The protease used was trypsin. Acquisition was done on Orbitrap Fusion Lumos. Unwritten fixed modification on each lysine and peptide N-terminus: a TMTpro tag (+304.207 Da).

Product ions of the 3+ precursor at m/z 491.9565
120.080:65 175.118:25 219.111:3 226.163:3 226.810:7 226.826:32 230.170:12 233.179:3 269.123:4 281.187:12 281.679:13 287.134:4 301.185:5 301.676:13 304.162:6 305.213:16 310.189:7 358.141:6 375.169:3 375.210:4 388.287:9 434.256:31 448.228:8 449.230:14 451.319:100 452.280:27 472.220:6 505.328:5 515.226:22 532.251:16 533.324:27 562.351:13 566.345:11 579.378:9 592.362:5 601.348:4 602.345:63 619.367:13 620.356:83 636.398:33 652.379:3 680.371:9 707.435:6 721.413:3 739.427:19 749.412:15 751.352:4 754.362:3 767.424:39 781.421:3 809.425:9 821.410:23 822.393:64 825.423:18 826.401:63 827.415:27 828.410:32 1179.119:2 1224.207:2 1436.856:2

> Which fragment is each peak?
immonium F 120.080, int. FA 219.111, y1++ 226.163, y2-NH3++ 281.679, whole tag 305.213, y3-NH3++ 310.189, b1+ 434.256, y1+ 451.319, a2+ 505.328, b2+ 533.324, y2-NH3+ 562.351, y2+ 579.378, a3+ 592.362, b3-H2O+ 602.345, y3-NH3+ 619.367, b3+ 620.356, y3+ 636.398, y4+ 707.435, a4+ 739.427, b4-H2O+ 749.412, b4+ 767.424

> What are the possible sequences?
EVSFAGQK (prob. 99%)

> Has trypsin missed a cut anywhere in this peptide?
Missed sites: 0.